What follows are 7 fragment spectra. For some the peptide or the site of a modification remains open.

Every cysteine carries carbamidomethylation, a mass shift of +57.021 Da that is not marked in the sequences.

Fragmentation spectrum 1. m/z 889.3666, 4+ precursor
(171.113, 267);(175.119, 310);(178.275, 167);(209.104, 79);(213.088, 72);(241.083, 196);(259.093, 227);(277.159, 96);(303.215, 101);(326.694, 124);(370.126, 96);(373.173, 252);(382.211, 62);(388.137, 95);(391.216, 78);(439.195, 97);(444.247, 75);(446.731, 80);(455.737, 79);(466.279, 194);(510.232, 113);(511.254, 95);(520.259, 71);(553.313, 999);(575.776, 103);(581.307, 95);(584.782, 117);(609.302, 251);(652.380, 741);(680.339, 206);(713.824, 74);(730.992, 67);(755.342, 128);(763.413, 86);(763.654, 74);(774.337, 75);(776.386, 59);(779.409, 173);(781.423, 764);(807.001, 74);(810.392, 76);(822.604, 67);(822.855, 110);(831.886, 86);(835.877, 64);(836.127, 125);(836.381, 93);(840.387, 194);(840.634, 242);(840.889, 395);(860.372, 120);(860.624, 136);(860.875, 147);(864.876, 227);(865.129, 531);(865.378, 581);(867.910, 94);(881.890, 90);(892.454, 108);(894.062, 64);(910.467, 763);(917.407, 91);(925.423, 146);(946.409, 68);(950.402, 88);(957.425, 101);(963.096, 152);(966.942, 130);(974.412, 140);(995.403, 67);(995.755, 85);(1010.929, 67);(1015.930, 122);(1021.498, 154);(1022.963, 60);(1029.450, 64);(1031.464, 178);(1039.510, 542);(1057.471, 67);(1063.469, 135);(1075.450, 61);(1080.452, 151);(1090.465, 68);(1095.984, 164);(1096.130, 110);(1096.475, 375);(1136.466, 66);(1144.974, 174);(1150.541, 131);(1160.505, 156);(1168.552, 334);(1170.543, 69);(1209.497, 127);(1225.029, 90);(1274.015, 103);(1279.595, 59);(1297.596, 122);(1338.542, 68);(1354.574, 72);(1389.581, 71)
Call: AVSDVHAVKEDRENS(ph)DDT(ph)EEEEEEVSYKR
Certainty: 99%
Also possible: none in contention
Molecular formula: C138H218N40O66P2; Calculated monoisotopic mass: 3553.4407 Da; Observed mass: 3553.437 Da; Order taken from the database: A1-V2, S3-D4, V5-H6, K9-D17
Marked peaks:
m/z 171.113: b2
m/z 175.119: y1
m/z 209.104: internal-HA
m/z 241.083: internal-EE-H2O
m/z 259.093: internal-EE
m/z 277.159: y4++
m/z 303.215: y2
m/z 326.694: y5++
m/z 370.126: internal-EEE-H2O
m/z 373.173: b4
m/z 382.211: y6-H2O++
m/z 388.137: internal-EEE
m/z 391.216: y6++
m/z 439.195: internal-SDVH
m/z 446.731: y7-H2O++
m/z 455.737: y7++
m/z 466.279: y3
m/z 511.254: y8-H2O++
m/z 520.259: y8++
m/z 553.313: y4
m/z 575.776: y9-H2O++
m/z 581.307: a6
m/z 584.782: y9++
m/z 609.302: b6
m/z 652.380: y5
m/z 680.339: b7
m/z 713.824: y11++
m/z 755.342: y12-H3PO4++
m/z 763.413: y6-H2O
m/z 779.409: b8
m/z 781.423: y6
m/z 810.392: b15-H3PO4++
m/z 864.876: p-H3PO4++++
m/z 865.129: p-H3PO4++++ M+1
m/z 865.378: p-H3PO4++++ M+2
m/z 867.910: b16-H3PO4++
m/z 892.454: y7-H2O
m/z 910.467: y7
m/z 925.423: b17-H3PO4++
m/z 974.412: b17++
m/z 1015.930: b18-H3PO4++
m/z 1021.498: y8-H2O
m/z 1039.510: y8
m/z 1080.452: b19-H3PO4++
m/z 1144.974: b20-H3PO4++
m/z 1150.541: y9-H2O
m/z 1168.552: y9
m/z 1209.497: b21-H3PO4++
m/z 1274.015: b22-H3PO4++
m/z 1279.595: y10-H2O
m/z 1297.596: y10
m/z 1338.542: b23-H3PO4++

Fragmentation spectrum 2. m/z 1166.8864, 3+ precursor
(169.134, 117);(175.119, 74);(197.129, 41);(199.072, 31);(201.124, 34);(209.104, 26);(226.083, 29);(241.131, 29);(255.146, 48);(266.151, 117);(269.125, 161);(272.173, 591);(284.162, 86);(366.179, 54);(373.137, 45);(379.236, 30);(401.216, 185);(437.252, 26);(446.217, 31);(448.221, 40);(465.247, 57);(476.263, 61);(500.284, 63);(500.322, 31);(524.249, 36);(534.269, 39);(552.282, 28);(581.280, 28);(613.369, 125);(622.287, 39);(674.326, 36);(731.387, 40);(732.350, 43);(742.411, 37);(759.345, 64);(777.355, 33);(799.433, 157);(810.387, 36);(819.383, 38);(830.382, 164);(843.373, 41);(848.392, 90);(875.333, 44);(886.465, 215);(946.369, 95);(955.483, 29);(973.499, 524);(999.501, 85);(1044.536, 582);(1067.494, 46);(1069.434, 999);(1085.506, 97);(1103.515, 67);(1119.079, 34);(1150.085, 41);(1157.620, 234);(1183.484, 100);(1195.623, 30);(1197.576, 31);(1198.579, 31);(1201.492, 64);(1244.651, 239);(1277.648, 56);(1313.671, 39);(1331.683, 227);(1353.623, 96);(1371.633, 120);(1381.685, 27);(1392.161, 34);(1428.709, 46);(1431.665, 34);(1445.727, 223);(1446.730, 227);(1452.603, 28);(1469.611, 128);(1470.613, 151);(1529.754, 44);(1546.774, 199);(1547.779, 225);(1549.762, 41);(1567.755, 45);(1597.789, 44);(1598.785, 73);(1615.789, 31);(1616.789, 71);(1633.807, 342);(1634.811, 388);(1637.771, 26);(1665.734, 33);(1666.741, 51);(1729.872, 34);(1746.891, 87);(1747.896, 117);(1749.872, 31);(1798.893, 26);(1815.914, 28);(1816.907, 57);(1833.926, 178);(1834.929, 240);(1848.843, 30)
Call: SSS(ph)EPAVHAPGTPGNPVSLSTNSSLASSGELVEPR
Certainty: 40%
Also possible: SS(ph)SEPAVHAPGTPGNPVSLSTNSSLASSGELVEPR [30%]; S(ph)SSEPAVHAPGTPGNPVSLSTNSSLASSGELVEPR [25%]
The doubt is over which residue is modified.
Observed mass: 3497.637 Da
Marked peaks (best match):
m/z 169.134: internal-PV-CO
m/z 175.119: y1
m/z 197.129: internal-PV
m/z 201.124: internal-SL
m/z 209.104: internal-HA
m/z 255.146: y2-NH3
m/z 266.151: internal-PVS-H2O
m/z 269.125: internal-PGN
m/z 272.173: y2
m/z 284.162: internal-PVS
m/z 366.179: internal-PGNP
m/z 373.137: b4-H3PO4
m/z 401.216: y3
m/z 465.247: internal-PGNPV
m/z 476.263: internal-PAVHA
m/z 500.284: y4
m/z 524.249: internal-PGTPGN
m/z 552.282: internal-PGNPVS
m/z 613.369: y5
m/z 742.411: y6
m/z 777.355: b8-H3PO4
m/z 799.433: y7
m/z 848.392: b9-H3PO4
m/z 875.333: b8
m/z 886.465: y8
m/z 946.369: b9
m/z 955.483: y9-H2O
m/z 973.499: y9
m/z 1044.536: y10
m/z 1103.515: b12-H3PO4
m/z 1157.620: y11
m/z 1183.484: b12-H2O
m/z 1201.492: b12
m/z 1244.651: y12
m/z 1313.671: y13-H2O
m/z 1331.683: y13
m/z 1371.633: b15-H3PO4
m/z 1428.709: y14-NH3
m/z 1445.727: y14
m/z 1446.730: y14 M+1
m/z 1469.611: b15
m/z 1470.613: b15 M+1
m/z 1529.754: y15-NH3
m/z 1546.774: y15
m/z 1547.779: y15 M+1
m/z 1567.755: b17-H3PO4
m/z 1615.789: y16-H2O
m/z 1616.789: y16-NH3
m/z 1633.807: y16
m/z 1634.811: y16 M+1
m/z 1665.734: b17
m/z 1666.741: b17 M+1
m/z 1729.872: y17-NH3
m/z 1746.891: y17
m/z 1747.896: y17 M+1
m/z 1815.914: y18-H2O
m/z 1816.907: y18-NH3
m/z 1833.926: y18
m/z 1834.929: y18 M+1

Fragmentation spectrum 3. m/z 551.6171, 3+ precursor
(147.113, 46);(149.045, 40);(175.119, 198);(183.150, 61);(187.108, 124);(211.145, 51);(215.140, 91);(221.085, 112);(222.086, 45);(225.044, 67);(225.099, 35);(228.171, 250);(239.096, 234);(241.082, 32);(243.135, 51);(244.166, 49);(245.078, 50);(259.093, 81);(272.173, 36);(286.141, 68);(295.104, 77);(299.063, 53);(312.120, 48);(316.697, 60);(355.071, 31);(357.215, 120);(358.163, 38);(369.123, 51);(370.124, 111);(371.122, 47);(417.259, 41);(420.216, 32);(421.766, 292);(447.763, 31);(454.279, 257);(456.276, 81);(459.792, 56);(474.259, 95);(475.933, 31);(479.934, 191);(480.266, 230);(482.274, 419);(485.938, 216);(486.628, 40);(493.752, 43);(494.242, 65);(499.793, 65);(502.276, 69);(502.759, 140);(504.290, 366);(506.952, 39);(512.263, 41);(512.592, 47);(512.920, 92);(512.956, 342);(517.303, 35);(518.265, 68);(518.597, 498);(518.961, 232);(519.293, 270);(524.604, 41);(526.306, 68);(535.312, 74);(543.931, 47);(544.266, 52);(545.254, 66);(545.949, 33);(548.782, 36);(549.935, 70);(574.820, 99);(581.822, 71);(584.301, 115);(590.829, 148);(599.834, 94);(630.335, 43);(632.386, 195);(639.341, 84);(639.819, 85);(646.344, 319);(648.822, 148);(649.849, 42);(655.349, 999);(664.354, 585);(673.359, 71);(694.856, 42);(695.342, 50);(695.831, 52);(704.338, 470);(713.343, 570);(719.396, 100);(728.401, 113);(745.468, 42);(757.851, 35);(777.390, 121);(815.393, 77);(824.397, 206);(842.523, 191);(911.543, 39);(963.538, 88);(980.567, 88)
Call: VKEEASS(ph)PLKSNKR
Certainty: 95%
Also possible: none in contention
Molecular formula: C66H118N21O26P; Calculated monoisotopic mass: 1651.8295 Da; Observed mass: 1651.829 Da; Order taken from the database: S6-S7, N12-K13
Marked peaks:
m/z 175.119: y1
m/z 211.145: b2-NH3
m/z 228.171: b2
m/z 316.697: y5++
m/z 357.215: b3
m/z 417.259: y3
m/z 421.766: y7++
m/z 456.276: y8-H3PO4++
m/z 499.793: y9-H3PO4++
m/z 504.290: y4
m/z 518.597: y13+++
m/z 518.961: p-H3PO4+++
m/z 519.293: p-H3PO4+++ M+1
m/z 535.312: y10-H3PO4++
m/z 545.949: p-NH3+++
m/z 548.782: y9++
m/z 584.301: y10++
m/z 599.834: y11-H3PO4++
m/z 632.386: y5
m/z 639.819: y11-H2O++
m/z 648.822: y11++
m/z 664.354: y12-H3PO4++
m/z 704.338: y12-H2O++
m/z 713.343: y12++
m/z 728.401: y13-H3PO4++
m/z 745.468: y6
m/z 777.390: y13++
m/z 842.523: y7
m/z 911.543: y8-H3PO4

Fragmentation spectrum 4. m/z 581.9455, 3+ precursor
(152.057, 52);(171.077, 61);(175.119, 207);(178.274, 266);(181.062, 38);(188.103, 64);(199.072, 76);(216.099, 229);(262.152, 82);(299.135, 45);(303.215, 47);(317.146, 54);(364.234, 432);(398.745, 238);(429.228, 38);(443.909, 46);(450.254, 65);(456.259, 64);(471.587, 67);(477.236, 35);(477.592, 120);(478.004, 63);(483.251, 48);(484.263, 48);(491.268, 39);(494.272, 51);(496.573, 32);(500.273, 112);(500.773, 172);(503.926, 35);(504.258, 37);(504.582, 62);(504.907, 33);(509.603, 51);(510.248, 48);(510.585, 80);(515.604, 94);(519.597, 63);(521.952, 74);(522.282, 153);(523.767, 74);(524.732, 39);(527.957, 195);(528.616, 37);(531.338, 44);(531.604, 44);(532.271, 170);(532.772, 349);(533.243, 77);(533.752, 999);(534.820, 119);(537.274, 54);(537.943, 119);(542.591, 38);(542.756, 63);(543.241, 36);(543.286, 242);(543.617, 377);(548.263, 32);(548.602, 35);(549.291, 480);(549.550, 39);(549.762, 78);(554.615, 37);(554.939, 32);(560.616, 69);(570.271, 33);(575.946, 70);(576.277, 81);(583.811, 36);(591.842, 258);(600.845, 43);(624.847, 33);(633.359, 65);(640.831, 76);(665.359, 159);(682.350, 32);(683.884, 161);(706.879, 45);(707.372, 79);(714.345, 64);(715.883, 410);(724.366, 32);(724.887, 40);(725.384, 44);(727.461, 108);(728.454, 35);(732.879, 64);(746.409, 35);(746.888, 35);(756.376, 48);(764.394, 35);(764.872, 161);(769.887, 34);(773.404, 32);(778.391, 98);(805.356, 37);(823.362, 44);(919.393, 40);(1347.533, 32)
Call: TNTM(ox)NGSKS(ph)PVISRR
Certainty: 95%
Also possible: none in contention
Molecular formula: C66H119N24O27PS; Calculated monoisotopic mass: 1742.8135 Da; Observed mass: 1742.815 Da; Order taken from the database: G6-S9, P10-V11, I12-R14
Marked peaks:
m/z 175.119: y1
m/z 188.103: a2
m/z 199.072: b2-NH3
m/z 216.099: b2
m/z 299.135: b3-H2O
m/z 317.146: b3
m/z 364.234: y6++
m/z 398.745: y7-H3PO4++
m/z 510.248: y13+++
m/z 510.585: y13+++ M+1
m/z 531.338: y4
m/z 534.820: y10-H3PO4++
m/z 548.263: y14+++
m/z 548.602: y14+++ M+1
m/z 549.291: p-H3PO4+++
m/z 560.616: p-CH4SO+++
m/z 575.946: p-H2O+++
m/z 576.277: p-NH3+++
m/z 583.811: y10++
m/z 591.842: y11-H3PO4++
m/z 640.831: y11++
m/z 665.359: y12-H3PO4++
m/z 682.350: y12-CH4SO++
m/z 714.345: y12++
m/z 715.883: y13-H3PO4++
m/z 727.461: y6
m/z 728.454: y6 M+1
m/z 732.879: y13-CH4SO++
m/z 764.872: y13++
m/z 919.393: b9-H3PO4

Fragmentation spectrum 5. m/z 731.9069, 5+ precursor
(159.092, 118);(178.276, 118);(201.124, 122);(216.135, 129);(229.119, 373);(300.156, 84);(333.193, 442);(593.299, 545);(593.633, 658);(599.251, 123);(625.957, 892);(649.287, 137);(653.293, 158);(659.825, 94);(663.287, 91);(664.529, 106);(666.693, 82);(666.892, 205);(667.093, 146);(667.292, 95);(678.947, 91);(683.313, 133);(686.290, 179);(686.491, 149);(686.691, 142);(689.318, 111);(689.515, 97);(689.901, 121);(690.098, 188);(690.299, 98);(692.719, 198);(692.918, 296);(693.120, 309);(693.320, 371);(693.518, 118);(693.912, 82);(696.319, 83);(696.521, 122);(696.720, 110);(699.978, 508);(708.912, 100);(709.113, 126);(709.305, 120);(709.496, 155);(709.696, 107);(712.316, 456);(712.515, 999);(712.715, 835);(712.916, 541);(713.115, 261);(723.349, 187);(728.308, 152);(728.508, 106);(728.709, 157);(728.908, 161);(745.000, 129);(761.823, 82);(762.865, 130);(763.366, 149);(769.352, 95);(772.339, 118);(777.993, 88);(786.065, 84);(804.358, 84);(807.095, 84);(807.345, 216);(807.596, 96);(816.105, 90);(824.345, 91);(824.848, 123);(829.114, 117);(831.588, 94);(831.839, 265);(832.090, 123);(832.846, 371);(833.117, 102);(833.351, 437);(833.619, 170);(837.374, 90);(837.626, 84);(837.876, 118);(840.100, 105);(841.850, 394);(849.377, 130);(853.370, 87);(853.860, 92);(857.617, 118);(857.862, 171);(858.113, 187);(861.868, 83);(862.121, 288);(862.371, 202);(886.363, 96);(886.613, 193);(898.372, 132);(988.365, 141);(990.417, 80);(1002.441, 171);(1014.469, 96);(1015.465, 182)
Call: none found
Observed mass: 3654.498 Da

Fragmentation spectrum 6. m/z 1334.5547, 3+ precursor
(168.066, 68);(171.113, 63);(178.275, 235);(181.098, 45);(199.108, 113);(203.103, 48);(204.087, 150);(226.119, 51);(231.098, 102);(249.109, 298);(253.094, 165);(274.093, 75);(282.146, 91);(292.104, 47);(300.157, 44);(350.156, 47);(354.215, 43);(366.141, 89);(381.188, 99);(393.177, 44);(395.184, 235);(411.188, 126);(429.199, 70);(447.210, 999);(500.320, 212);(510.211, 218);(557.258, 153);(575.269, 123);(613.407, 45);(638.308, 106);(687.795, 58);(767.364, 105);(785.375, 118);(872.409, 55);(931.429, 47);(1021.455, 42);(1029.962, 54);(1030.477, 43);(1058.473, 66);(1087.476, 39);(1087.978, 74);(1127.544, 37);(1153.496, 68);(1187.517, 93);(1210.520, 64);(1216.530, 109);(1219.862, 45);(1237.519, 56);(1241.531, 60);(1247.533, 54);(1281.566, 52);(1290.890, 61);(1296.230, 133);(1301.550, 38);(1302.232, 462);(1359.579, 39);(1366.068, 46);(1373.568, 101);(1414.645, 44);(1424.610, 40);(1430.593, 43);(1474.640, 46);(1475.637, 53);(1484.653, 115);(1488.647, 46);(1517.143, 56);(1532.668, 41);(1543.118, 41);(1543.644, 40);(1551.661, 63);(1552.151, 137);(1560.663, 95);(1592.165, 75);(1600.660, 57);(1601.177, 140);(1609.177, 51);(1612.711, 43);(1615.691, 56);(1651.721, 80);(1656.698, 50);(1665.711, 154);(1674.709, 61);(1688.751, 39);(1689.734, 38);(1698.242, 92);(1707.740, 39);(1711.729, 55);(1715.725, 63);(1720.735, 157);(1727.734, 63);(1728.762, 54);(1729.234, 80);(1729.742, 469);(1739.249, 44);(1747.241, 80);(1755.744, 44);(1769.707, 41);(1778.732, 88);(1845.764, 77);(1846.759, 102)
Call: WAHDKFSGEEGEIEDDES(ph)GTENREEKDNIQPTTE
Certainty: 65%
Also possible: WAHDKFSGEEGEIEDDESGT(ph)ENREEKDNIQPTTE [35%]
The doubt is over which residue is modified.
Observed mass: 4000.642 Da
Marked peaks (best match):
m/z 231.098: y2-H2O
m/z 249.109: y2
m/z 282.146: internal-GEI-H2O
m/z 300.157: internal-GEI
m/z 350.156: y3
m/z 381.188: internal-HDK
m/z 395.184: b3
m/z 429.199: y4-H2O
m/z 447.210: y4
m/z 510.211: b4
m/z 557.258: y5-H2O
m/z 575.269: y5
m/z 638.308: b5
m/z 767.364: b6-H2O
m/z 785.375: b6
m/z 872.409: b7
m/z 1029.962: y18-H3PO4++
m/z 1030.477: a9
m/z 1058.473: b9
m/z 1087.476: y19-H3PO4++
m/z 1087.978: y19-H3PO4++ M+1
m/z 1187.517: b10
m/z 1373.568: b12
m/z 1543.118: b26++
m/z 1543.644: b26++ M+1
m/z 1551.661: b27-H3PO4++
m/z 1552.151: b27-H3PO4++ M+1
m/z 1615.691: b14
m/z 1729.234: b30-H3PO4++
m/z 1769.707: b30-NH3++
m/z 1845.764: b16
m/z 1846.759: b16 M+1

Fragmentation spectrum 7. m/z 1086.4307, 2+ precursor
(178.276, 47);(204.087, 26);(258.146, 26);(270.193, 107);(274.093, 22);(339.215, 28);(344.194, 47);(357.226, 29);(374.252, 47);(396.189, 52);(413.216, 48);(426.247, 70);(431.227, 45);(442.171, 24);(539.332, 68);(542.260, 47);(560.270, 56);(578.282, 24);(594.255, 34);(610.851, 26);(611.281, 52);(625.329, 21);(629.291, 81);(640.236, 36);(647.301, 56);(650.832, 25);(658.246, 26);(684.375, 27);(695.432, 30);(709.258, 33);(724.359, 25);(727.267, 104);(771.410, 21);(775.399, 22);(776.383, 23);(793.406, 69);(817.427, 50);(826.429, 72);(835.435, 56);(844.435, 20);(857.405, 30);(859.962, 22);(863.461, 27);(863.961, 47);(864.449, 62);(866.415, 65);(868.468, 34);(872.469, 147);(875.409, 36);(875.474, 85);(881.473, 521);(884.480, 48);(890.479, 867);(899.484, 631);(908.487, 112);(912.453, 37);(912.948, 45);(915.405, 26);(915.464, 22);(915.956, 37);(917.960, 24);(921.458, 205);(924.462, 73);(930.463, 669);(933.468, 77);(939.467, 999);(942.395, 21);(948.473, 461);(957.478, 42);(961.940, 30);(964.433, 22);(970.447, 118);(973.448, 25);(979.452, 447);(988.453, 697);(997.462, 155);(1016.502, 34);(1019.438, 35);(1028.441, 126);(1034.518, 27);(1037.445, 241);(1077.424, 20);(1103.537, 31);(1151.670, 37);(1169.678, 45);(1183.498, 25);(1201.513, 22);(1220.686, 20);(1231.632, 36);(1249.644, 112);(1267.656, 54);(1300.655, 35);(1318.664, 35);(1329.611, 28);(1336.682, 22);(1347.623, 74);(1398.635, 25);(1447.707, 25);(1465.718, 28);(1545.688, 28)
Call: RLSS(ph)LRAS(ph)TS(ph)KSESS(ph)QK
Certainty: 40%
Also possible: RLSS(ph)LRAS(ph)TSKS(ph)ESS(ph)QK [15%]; RLSS(ph)LRAST(ph)S(ph)KSESS(ph)QK [10%]; another sequence or form [35%]
The doubt is over which residue is modified.
Observed mass: 2170.847 Da
Marked peaks (best match):
m/z 258.146: y2-NH3
m/z 270.193: b2
m/z 339.215: b3-H2O
m/z 344.194: y3-H3PO4
m/z 357.226: b3
m/z 426.247: b4-H3PO4
m/z 431.227: y4-H3PO4
m/z 442.171: y3
m/z 539.332: b5-H3PO4
m/z 560.270: y5-H3PO4
m/z 640.236: y5-H2O
m/z 647.301: y6-H3PO4
m/z 658.246: y5
m/z 695.432: b6-H3PO4
m/z 727.267: y6-H2O
m/z 775.399: b6-H2O
m/z 776.383: b6-NH3
m/z 793.406: b6
m/z 864.449: b7
m/z 933.468: b8-H3PO4
m/z 942.395: y8-H3PO4
m/z 1034.518: b9-H3PO4
m/z 1037.445: p-H3PO4++
m/z 1077.424: p-H2O++
m/z 1201.513: b10-H3PO4
m/z 1329.611: b11-H3PO4
m/z 1545.688: b13-H3PO4

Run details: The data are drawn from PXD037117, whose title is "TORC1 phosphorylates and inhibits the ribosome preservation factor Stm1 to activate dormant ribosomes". Organisms in this study: Saccharomyces cerevisiae and Homo sapiens. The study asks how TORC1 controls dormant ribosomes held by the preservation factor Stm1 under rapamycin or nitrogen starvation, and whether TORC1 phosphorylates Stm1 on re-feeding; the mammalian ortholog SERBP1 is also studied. Note that the instrument was Orbitrap Fusion Lumos.